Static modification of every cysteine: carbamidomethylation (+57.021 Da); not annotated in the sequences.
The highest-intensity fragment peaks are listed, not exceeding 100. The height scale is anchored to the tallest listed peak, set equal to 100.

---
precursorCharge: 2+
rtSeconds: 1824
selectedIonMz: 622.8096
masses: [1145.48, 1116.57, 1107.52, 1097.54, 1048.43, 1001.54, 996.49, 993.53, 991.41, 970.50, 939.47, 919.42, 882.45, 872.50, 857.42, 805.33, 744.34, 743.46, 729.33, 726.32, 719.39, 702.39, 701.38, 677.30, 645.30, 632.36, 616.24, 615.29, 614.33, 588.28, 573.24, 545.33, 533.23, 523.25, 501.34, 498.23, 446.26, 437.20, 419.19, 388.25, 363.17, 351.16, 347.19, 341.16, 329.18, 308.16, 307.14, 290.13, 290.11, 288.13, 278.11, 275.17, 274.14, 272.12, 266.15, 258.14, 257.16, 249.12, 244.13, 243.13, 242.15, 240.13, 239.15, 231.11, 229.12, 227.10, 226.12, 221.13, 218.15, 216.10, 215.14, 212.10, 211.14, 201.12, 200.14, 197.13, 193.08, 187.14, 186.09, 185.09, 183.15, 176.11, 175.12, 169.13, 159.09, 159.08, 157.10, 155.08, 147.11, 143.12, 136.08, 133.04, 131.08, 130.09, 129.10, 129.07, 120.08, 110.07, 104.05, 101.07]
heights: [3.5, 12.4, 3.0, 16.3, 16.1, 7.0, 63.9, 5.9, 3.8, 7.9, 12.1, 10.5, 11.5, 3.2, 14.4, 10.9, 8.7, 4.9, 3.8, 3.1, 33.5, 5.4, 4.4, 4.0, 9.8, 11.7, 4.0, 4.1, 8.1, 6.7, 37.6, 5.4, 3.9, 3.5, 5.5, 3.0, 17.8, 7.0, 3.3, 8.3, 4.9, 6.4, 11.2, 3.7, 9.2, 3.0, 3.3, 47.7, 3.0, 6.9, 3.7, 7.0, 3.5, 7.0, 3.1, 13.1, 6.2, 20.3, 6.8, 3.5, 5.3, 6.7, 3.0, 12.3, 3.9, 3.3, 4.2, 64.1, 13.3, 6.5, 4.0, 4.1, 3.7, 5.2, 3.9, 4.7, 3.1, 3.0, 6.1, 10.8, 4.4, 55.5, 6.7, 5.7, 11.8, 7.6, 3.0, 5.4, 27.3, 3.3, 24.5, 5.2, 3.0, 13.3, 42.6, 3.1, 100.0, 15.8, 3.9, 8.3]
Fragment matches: {"immonium F": 120.08, "y1-H2O": 129.10, "y1-NH3": 130.09, "internal TG-CO": 131.08, "immonium Y": 136.08, "y1": 147.11, "internal TG": 159.08, "y2-H2O": 200.14, "y2-NH3": 201.12, "internal TGG": 216.10, "y2": 218.15, "a2": 221.13, "internal VE": 229.12, "b2-H2O": 231.11, "b2": 249.12, "internal SSV": 274.14, "internal GGY": 278.11, "b3-H2O": 288.13, "y3-H2O": 329.18, "y3": 347.19, "b4": 363.17, "internal YSSV": 437.20, "y4": 446.26, "y5": 545.33, "y6": 632.36, "y7-H2O": 701.38, "y7": 719.39, "y8": 882.45, "y9": 939.47, "y10": 996.49, "y11": 1097.54}
Proposed sequence: FTGGYSSVVEAK
Match confidence: secure, 99%
Other candidates: n/a
Mods: none | Calculated monoisotopic mass: 1243.6085 Da | Precursor error: -3.1 ppm | Matched intensity: 52% | Bonds covered: 11 of 11 | Protein: Protein NipSnap homolog 1-like (LOC116293613, A0A6P8HWA2) | Protein positions: 129-140 | Termini: one end was not made by the enzyme

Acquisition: Material from Actinia fragacea was analysed. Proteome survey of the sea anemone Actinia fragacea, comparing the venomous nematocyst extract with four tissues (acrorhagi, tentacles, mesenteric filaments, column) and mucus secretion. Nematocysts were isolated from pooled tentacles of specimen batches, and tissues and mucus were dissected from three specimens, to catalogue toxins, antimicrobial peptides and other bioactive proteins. Sample conditions: extract: SDT buffer protein extract, trypsin digest. For digestion, trypsin was used. Instrument and fragmentation method: Q Exactive HF, HCD.